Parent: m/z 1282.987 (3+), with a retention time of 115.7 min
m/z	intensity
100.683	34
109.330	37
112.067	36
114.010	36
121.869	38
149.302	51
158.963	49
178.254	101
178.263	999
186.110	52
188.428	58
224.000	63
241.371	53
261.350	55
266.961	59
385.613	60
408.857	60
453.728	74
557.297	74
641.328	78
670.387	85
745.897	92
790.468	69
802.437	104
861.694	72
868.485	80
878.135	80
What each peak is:
- b2 +[TMTpro]-DH, 557.297
- b3 +L, 670.387
- b5 +PT, 868.485
- b11 2+, 745.897
- b12 2+ +I, 802.437
Interpretation: [TMTpro]-DHLPTPGEEPLILMC[Carbamidomethyl]GPPPMIQFAC[Carbamidomethyl]LPNLER
Probability correct: 0.60

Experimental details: Species sampled: Mus musculus. Sample details: material: heart. The proteins had been digested by trypsin. Mass spectrometer: Orbitrap Fusion Lumos. Fragmentation method: HCD.